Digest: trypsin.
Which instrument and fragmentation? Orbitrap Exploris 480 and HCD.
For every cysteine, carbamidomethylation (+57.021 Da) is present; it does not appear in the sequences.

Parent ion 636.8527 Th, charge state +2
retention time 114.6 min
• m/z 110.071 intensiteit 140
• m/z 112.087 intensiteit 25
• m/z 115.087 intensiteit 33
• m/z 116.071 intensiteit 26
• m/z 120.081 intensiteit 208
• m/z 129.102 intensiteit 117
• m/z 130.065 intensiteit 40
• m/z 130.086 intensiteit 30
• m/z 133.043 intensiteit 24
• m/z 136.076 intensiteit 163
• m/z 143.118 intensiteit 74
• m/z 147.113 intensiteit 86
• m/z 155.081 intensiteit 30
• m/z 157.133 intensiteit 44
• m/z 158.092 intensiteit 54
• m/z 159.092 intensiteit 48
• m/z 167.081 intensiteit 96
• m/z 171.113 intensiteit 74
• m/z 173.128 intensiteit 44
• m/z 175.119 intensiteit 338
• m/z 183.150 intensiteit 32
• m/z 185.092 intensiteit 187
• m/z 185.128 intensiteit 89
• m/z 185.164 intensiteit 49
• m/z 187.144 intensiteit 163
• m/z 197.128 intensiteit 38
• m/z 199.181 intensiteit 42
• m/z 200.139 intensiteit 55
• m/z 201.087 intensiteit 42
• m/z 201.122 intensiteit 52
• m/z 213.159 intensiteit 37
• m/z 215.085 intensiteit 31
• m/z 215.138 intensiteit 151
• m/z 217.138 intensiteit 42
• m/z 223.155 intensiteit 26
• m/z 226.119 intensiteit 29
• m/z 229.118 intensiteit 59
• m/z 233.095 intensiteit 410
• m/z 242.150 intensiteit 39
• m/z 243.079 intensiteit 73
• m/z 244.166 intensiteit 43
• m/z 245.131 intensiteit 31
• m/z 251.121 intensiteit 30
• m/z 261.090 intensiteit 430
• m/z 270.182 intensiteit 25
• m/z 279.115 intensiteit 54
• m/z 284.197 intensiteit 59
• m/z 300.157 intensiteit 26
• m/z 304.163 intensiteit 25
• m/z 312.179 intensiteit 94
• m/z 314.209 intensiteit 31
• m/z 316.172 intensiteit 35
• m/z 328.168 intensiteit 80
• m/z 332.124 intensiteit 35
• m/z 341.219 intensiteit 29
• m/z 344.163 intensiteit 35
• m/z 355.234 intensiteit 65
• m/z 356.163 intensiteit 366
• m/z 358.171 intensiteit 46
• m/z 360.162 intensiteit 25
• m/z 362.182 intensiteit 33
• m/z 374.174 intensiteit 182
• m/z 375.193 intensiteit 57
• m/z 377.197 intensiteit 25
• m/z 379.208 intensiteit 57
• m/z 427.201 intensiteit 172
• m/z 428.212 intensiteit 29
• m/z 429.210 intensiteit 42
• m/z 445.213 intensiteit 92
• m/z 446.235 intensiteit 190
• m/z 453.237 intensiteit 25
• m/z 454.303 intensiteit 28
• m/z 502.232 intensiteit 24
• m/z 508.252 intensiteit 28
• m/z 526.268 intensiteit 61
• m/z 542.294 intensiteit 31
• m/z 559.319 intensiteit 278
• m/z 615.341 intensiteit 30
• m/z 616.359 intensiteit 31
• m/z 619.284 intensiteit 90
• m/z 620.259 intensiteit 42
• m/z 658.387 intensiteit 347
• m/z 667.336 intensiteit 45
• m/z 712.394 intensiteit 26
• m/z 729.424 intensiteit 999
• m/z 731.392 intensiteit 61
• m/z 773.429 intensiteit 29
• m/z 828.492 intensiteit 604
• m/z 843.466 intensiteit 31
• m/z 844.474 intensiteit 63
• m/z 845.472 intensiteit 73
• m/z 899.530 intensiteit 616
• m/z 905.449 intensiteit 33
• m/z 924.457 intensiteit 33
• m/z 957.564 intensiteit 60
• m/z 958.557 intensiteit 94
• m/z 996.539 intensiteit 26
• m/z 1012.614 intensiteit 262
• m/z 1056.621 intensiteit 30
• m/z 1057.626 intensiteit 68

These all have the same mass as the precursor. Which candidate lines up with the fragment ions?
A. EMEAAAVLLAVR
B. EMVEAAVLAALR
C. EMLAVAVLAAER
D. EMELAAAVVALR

C
Match counts for b and y ions: 3 for A, 4 for B, 12 for C and 3 for D.

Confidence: near certain
Peak labels: [(112.087, "R-17 immonium"), (143.118, "AV-28 internal"), (157.133, "LA-28 internal"), (158.092, "y1-17"), (171.113, "AV internal"), (175.119, "y1"), (185.128, "LA internal"), (185.164, "VL-28 internal"), (201.087, "AE internal"), (213.159, "VL internal"), (217.138, "ML-28 internal"), (233.095, "a2"), (242.150, "AVA internal"), (243.079, "b2-18"), (245.131, "ML internal"), (261.090, "b2"), (270.182, "VAV internal"), (284.197, "LAV internal"), (304.163, "y2"), (341.219, "AVAV internal"), (355.234, "LAVA internal"), (356.163, "b3-18"), (358.171, "y3-17"), (374.174, "b3"), (427.201, "b4-18"), (429.210, "y4-17"), (445.213, "b4"), (446.235, "y4"), (526.268, "b5-18"), (542.294, "y5-17"), (559.319, "y5"), (658.387, "y6"), (712.394, "y7-17"), (729.424, "y7"), (828.492, "y8"), (899.530, "y9"), (1012.614, "y10")]